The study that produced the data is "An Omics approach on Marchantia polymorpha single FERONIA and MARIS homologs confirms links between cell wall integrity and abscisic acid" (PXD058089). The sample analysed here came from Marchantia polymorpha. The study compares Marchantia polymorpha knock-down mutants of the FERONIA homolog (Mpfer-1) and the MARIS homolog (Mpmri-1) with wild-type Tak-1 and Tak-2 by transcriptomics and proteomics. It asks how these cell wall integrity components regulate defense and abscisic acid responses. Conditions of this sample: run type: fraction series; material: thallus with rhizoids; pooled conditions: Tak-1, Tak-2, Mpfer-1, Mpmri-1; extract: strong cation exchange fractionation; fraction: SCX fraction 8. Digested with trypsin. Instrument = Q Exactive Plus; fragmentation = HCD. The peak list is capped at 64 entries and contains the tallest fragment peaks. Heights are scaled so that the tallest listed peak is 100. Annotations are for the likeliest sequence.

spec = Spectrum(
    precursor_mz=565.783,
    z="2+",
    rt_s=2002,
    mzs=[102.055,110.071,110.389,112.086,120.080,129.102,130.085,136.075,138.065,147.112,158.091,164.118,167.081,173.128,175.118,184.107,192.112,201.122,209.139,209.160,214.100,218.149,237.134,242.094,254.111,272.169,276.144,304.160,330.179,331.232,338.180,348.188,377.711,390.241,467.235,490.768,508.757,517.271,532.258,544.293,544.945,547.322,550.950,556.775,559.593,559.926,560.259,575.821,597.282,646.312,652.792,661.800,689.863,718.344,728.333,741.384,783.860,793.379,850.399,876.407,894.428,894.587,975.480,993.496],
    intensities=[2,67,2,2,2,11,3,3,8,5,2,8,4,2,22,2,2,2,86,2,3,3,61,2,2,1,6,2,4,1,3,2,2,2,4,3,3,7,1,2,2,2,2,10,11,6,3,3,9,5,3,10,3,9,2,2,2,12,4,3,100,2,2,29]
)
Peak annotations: [(175.118, "y1"), (304.160, "y2"), (517.271, "y4"), (646.312, "y5"), (793.379, "y6"), (894.428, "y7"), (993.496, "y8"), (237.134, "b2"), (338.180, "b3"), (728.333, "b6"), (158.091, "y1-17"), (975.480, "y8-18"), (467.235, "b4-18"), (209.139, "a2"), (556.775, "prec-18^2"), (173.128, "int. VT-28"), (201.122, "int. VT"), (330.179, "int. VTF-18"), (348.188, "int. VTF"), (102.055, "E immonium"), (110.071, "H immonium"), (112.086, "R-17 immonium"), (120.080, "F immonium")]
Proposed peptide: HVTFENVER [near certain, 99%]
PTMs: none
Chemical formula: C49H75N15O16
Calculated monoisotopic mass: 1129.5516 Da
Cleavages seen: 8 of 8
Neutral mass: 1129.551 Da